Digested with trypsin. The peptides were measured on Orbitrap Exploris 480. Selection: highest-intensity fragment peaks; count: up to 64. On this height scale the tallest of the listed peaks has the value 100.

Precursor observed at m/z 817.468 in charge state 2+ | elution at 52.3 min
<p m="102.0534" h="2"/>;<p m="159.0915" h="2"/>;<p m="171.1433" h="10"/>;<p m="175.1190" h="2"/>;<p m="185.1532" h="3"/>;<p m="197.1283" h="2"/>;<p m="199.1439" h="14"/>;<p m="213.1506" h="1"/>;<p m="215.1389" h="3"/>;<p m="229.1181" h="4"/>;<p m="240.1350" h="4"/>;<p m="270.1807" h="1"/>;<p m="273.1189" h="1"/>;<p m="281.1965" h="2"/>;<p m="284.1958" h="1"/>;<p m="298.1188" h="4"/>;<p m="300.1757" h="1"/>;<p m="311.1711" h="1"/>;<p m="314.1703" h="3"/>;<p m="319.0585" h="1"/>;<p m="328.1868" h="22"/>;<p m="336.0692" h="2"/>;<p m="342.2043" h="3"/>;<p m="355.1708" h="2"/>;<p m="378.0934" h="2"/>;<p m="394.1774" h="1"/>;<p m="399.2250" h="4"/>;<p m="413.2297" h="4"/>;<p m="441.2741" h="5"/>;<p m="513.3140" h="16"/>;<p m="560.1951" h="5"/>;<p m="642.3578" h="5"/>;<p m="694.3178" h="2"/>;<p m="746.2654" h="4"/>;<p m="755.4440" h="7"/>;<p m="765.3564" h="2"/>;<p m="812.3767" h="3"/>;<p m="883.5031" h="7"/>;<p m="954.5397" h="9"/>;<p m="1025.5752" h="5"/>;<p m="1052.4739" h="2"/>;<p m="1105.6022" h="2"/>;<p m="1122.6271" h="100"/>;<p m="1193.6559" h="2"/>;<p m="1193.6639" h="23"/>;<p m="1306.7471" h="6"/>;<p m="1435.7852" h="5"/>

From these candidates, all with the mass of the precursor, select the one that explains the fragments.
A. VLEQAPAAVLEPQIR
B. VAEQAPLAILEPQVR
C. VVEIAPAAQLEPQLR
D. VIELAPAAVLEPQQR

Candidate C: VVEIAPAAQLEPQLR. Tally of matched b and y ions: 5 for A, 1 for B, 14 for C and 2 for D.

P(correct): 99%
Identified fragments: y1 at 175.12; b2 at 199.14; int. VE at 229.12; int. APA at 240.14; int. APAA at 311.17; int. EIA at 314.17; b3 at 328.19; int. VEI at 342.20; b4 at 441.27; y4 at 513.31; y5 at 642.36; y6 at 755.44; y7 at 883.50; y8 at 954.54; y9 at 1025.58; y10-NH3 at 1105.60; y10 at 1122.63; y11 at 1193.66; y12 at 1306.75; y13 at 1435.79